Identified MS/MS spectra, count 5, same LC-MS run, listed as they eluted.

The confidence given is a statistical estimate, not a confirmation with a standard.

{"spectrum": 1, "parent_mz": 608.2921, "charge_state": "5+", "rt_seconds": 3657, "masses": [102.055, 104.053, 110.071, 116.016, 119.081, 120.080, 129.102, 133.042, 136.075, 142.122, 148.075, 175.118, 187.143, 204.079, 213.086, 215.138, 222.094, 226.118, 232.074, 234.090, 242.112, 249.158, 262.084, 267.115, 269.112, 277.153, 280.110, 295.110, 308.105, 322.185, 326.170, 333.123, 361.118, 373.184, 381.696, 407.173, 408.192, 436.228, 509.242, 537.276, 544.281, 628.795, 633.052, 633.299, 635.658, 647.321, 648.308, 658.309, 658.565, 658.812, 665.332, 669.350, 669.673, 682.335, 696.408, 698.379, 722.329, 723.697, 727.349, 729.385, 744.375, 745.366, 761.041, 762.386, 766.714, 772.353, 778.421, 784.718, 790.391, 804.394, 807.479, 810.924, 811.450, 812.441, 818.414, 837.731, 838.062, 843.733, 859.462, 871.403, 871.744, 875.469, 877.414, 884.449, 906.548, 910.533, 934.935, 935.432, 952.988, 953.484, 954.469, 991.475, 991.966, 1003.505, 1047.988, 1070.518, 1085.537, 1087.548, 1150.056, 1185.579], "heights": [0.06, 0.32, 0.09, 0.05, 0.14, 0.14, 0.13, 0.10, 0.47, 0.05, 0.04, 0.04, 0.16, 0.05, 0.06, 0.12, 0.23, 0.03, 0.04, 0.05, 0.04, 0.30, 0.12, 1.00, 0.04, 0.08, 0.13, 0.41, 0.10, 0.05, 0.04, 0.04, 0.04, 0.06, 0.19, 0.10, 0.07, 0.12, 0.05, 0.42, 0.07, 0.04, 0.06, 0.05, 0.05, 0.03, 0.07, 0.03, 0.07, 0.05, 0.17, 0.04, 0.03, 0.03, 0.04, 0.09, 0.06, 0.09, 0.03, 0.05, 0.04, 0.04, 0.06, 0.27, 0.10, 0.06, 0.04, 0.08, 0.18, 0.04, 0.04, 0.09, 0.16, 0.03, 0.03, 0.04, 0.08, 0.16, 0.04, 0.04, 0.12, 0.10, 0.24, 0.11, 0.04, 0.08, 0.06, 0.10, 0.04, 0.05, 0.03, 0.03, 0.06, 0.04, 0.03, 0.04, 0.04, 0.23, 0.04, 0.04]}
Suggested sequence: MYITC(+57.02)AEYTHFYGGKKPDLPQTNFR
Confidence: 99%
Other candidates: -
Precursor mass error: -0.7 ppm; Bond coverage: 17 of 24
Fragment annotation:
mz,ion
175.118,y(1)
322.185,y(2)
436.228,y(3)
537.276,y(4)
665.332,y(5)
762.386,y(6)
381.696,y(6)²⁺
875.469,y(7)
1087.548,y(9)
544.281,y(9)²⁺
810.924,y(14)²⁺
952.988,y(16)²⁺
635.658,y(16)³⁺
1003.505,y(17)²⁺
669.350,y(17)³⁺
723.697,y(18)³⁺
766.714,y(19)³⁺
790.391,y(20)³⁺
843.733,y(21)³⁺
877.414,y(22)³⁺
295.110,b(2)
408.192,b(3)
509.242,b(4)
647.321,y(5)-H2O
648.308,y(5)-NH3
744.375,y(6)-H2O
745.366,y(6)-NH3
373.184,y(6)-NH3²⁺
1070.518,y(9)-NH3
267.115,a(2)
187.143,internal IT-CO
204.079,internal C(+57.02)A-CO
213.086,internal PD
215.138,internal IT
226.118,internal PQ
232.074,internal C(+57.02)A
234.090,internal TC(+57.02)-CO
249.158,internal YI-CO
262.084,internal TC(+57.02)
277.153,internal YI
326.170,internal PDL
333.123,internal TC(+57.02)A
361.118,internal C(+57.02)AE
102.055,imm. E
104.053,imm. M
110.071,imm. H
120.080,imm. F
133.042,imm. C(cam)
136.075,imm. Y
953.484,y(16)²⁺ 13C

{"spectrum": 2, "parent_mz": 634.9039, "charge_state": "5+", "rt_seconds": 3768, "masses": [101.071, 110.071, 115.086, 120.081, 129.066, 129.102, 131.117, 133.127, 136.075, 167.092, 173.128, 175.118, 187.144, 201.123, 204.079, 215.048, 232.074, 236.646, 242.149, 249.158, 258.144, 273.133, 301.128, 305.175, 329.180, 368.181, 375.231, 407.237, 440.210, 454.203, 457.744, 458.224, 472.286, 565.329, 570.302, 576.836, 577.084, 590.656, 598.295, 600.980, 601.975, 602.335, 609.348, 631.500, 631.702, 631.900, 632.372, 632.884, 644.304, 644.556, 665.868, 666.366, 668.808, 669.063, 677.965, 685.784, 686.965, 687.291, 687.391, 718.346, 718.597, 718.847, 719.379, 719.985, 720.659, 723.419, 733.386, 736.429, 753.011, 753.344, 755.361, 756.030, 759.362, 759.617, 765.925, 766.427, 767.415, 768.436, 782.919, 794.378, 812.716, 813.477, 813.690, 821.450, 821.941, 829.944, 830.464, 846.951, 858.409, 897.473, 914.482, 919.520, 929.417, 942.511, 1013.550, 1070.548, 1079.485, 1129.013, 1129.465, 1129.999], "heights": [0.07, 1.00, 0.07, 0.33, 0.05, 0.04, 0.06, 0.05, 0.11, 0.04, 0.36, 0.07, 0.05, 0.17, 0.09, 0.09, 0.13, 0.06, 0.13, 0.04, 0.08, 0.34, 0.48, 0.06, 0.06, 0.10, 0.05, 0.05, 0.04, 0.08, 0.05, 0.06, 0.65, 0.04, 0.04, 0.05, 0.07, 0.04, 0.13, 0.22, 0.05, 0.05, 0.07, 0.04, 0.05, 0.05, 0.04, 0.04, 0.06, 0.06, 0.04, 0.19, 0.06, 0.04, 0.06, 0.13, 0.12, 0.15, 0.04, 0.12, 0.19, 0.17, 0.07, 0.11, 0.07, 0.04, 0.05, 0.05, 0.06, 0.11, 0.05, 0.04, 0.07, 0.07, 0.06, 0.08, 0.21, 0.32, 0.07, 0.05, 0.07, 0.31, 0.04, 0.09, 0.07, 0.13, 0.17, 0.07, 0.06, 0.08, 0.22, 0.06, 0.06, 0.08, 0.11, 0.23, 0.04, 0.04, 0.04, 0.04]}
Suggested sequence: HYPSIHGDFSNDFRQPC(+57.02)VVFTGHPSLR
Confidence: 99%
Other candidates: -
Precursor mass error: -3.5 ppm; Bond coverage: 14 of 26
Fragment annotation:
mz,ion
175.118,y(1)
375.231,y(3)
472.286,y(4)
236.646,y(4)²⁺
609.348,y(5)
305.175,y(5)²⁺
666.366,y(6)
767.415,y(7)
914.482,y(8)
457.744,y(8)²⁺
1013.550,y(9)
600.980,y(15)³⁺
755.361,y(19)³⁺
812.716,y(21)³⁺
858.409,y(22)³⁺
301.128,b(2)
598.295,b(5)
368.181,b(6)²⁺
454.203,b(8)²⁺
685.784,b(12)²⁺
686.965,b(17)³⁺
1079.485,b(18)²⁺
719.985,b(18)³⁺
1129.013,b(19)²⁺
753.011,b(19)³⁺
273.133,a(2)
570.302,a(5)
631.500,p-NH3⁵⁺
173.128,internal SI-CO
201.123,internal SI
101.071,imm. Q
110.071,imm. H
120.081,imm. F
136.075,imm. Y
631.702,p-NH3⁵⁺ 13C
631.900,p-NH3⁵⁺ 13C2
753.344,b(19)³⁺ 13C

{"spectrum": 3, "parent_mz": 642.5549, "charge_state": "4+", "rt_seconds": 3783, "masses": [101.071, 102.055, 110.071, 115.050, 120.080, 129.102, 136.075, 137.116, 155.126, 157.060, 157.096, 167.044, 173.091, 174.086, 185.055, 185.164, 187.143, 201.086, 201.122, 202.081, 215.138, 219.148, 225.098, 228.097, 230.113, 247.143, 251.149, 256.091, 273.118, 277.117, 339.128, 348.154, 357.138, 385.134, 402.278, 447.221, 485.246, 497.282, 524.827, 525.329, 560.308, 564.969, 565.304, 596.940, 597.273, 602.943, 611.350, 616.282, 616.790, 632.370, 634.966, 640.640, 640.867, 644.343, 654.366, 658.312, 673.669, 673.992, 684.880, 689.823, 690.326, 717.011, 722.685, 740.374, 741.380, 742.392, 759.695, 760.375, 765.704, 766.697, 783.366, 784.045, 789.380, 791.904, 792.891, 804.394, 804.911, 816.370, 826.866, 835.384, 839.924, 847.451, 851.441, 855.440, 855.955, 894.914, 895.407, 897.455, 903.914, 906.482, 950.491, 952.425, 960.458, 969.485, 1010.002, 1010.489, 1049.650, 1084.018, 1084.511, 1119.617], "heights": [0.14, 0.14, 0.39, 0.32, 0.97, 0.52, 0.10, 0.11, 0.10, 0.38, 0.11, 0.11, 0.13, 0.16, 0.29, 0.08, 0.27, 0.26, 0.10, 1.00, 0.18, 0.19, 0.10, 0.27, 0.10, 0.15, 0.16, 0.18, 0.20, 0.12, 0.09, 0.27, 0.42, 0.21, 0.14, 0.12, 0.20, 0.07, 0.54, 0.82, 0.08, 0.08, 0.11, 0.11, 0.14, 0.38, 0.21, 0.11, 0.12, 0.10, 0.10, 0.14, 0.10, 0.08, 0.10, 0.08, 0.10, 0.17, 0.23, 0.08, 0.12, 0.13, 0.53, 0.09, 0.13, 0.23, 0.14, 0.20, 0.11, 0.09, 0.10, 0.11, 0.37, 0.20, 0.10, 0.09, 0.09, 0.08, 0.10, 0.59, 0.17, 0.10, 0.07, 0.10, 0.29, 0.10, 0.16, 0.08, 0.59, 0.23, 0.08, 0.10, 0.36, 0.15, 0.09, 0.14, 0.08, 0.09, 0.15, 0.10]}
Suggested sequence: SNAEFVIHSGFFFDNNSHDRVK
Confidence: 99%
Other candidates: -
Precursor mass error: -3.3 ppm; Bond coverage: 13 of 21
Fragment annotation:
mz,ion
402.278,y(3)
654.366,y(5)
855.440,y(7)
969.485,y(8)
485.246,y(8)²⁺
1084.511,y(9)
689.823,y(11)²⁺
835.384,y(14)²⁺
903.914,y(15)²⁺
602.943,y(15)³⁺
960.458,y(16)²⁺
640.640,y(16)³⁺
1010.002,y(17)²⁺
673.669,y(17)³⁺
722.685,y(18)³⁺
765.704,y(19)³⁺
789.380,y(20)³⁺
202.081,b(2)
273.118,b(3)
129.102,y(1)-H2O
783.366,y(13)-NH3²⁺
826.866,y(14)-NH3²⁺
894.914,y(15)-H2O²⁺
895.407,y(15)-NH3²⁺
185.055,b(2)-NH3
256.091,b(3)-NH3
385.134,b(4)-NH3
174.086,a(2)
173.091,internal AE-CO
201.086,internal AE
219.148,internal FV-CO
225.098,internal HS
247.143,internal FV
251.149,internal IH
277.117,internal EF
348.154,internal AEF
447.221,internal AEFV
497.282,internal FVIH
102.055,imm. E
110.071,imm. H
120.080,imm. F
690.326,y(11)²⁺ 13C

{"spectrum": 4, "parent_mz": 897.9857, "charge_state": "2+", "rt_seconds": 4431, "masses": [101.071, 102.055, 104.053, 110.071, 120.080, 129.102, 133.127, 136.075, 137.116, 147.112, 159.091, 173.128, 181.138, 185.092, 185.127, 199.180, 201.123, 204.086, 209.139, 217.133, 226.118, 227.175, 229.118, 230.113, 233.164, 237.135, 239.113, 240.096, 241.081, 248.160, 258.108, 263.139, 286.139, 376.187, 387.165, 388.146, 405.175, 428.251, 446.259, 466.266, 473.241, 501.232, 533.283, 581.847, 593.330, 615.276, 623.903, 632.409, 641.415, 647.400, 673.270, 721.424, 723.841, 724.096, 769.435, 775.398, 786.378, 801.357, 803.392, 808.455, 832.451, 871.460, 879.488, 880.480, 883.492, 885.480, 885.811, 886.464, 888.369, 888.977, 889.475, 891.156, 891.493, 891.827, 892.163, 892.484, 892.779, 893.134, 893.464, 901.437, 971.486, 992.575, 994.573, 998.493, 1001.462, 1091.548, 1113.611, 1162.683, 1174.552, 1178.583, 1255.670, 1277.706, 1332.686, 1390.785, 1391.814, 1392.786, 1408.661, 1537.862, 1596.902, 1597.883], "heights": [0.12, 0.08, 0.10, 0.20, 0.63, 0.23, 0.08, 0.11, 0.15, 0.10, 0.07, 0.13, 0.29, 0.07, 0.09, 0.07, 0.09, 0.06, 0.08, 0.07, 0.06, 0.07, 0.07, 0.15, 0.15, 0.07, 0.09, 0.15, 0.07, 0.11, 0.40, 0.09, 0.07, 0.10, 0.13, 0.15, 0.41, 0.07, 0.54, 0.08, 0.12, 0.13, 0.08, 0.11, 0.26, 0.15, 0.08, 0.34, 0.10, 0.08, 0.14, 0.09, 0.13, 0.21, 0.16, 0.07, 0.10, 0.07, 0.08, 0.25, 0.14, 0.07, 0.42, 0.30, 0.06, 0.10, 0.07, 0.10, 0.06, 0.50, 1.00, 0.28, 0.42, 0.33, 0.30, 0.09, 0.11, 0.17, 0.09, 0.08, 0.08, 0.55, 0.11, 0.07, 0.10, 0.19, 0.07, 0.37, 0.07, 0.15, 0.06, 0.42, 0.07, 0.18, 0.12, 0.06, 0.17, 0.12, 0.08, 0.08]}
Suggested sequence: QEFIDGILASKFPTTK
Confidence: 99%
Other candidates: -
Precursor mass error: +0.3 ppm; Bond coverage: 12 of 15
Fragment annotation:
mz,ion
147.112,y(1)
248.160,y(2)
446.259,y(4)
593.330,y(5)
721.424,y(6)
808.455,y(7)
879.488,y(8)
992.575,y(9)
1162.683,y(11)
581.847,y(11)²⁺
1277.706,y(12)
1390.785,y(13)
1537.862,y(14)
769.435,y(14)²⁺
258.108,b(2)
405.175,b(3)
803.392,b(7)
129.102,y(1)-H2O
428.251,y(4)-H2O
240.096,b(2)-H2O
241.081,b(2)-NH3
387.165,b(3)-H2O
388.146,b(3)-NH3
501.232,b(4)-NH3
615.276,b(5)-H2O
1332.686,b(12)-NH3
101.071,a(1)
230.113,a(2)
775.398,a(7)
888.977,p-H2O²⁺
889.475,p-NH3²⁺
185.127,internal LA
199.180,internal IL-CO
201.123,internal ID-CO
227.175,internal IL
229.118,internal ID
286.139,internal IDG
376.187,internal FID
102.055,imm. E
120.080,imm. F

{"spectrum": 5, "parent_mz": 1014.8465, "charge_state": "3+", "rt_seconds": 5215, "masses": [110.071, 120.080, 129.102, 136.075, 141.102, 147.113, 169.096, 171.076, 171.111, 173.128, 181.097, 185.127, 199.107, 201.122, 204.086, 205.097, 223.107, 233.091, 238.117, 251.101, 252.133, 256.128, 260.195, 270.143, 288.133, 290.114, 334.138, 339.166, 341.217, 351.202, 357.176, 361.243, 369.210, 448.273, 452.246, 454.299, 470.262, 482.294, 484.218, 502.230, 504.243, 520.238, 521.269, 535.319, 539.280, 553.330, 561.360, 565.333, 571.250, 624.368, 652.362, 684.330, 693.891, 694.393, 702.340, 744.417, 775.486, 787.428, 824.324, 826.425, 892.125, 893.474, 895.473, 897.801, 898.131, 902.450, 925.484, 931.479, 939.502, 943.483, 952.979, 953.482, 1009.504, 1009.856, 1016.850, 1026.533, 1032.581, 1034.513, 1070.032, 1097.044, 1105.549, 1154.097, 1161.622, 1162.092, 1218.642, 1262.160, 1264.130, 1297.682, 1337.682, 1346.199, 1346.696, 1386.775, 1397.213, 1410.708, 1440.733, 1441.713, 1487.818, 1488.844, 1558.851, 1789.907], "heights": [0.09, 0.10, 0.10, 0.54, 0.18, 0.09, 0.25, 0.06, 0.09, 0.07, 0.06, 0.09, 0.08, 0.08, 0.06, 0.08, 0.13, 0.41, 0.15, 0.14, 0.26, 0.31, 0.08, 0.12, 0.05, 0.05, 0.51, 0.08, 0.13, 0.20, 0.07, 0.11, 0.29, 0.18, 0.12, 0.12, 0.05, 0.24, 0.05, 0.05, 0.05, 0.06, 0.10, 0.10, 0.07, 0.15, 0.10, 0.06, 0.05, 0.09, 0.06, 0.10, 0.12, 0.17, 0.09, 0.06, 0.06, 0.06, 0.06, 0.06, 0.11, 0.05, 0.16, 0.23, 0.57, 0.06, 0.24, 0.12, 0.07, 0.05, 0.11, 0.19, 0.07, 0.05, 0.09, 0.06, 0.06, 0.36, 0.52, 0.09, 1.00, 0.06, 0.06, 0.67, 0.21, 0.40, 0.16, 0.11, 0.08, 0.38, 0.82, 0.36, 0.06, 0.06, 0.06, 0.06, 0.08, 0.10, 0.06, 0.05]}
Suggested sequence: YSTPASLLAAYDAC(+57.02)ATPKEQETLLSTIK
Confidence: 99%
Other candidates: -
Precursor mass error: -3.0 ppm; Bond coverage: 22 of 27
Fragment annotation:
mz,ion
147.113,y(1)
260.195,y(2)
361.243,y(3)
448.273,y(4)
561.360,y(5)
775.486,y(7)
1032.581,y(9)
1161.622,y(10)
1386.775,y(12)
693.891,y(12)²⁺
1487.818,y(13)
744.417,y(13)²⁺
1558.851,y(14)
1789.907,y(16)
895.473,y(16)²⁺
952.979,y(17)²⁺
1034.513,y(18)²⁺
1070.032,y(19)²⁺
1105.549,y(20)²⁺
1162.092,y(21)²⁺
1218.642,y(22)²⁺
1262.160,y(23)²⁺
1297.682,y(24)²⁺
1346.199,y(25)²⁺
897.801,y(25)³⁺
931.479,y(26)³⁺
251.101,b(2)
520.238,b(5)
129.102,y(1)-H2O
1097.044,y(20)-NH3²⁺
1337.682,y(25)-NH3²⁺
233.091,b(2)-H2O
334.138,b(3)-H2O
502.230,b(5)-H2O
702.340,b(7)-H2O
223.107,a(2)
141.102,internal PA-CO
169.096,internal PA
171.111,internal TP-CO
173.128,internal SL-CO
181.097,internal TP-H2O
185.127,internal LA
199.107,internal TP
201.122,internal SL
238.117,internal PAS-H2O
252.133,internal TPA-H2O
256.128,internal PAS
270.143,internal TPA
357.176,internal STPA
369.210,internal PASL
482.294,internal PASLL
553.330,internal PASLLA
136.075,imm. Y
694.393,y(12)²⁺ 13C
898.131,y(25)³⁺ 13C
953.482,y(17)²⁺ 13C
1346.696,y(25)²⁺ 13C

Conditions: Material from Homo sapiens was analysed. Experimental condition: extract: whole proteome; method: triplex SILAC (light/medium/heavy), basic reversed-phase fractionation, Q Exactive; silac mix: light lenalidomide 1 uM, medium lenalidomide 10 uM, heavy DMSO; fraction: 18. enzyme=trypsin. How were the ions fragmented? By HCD.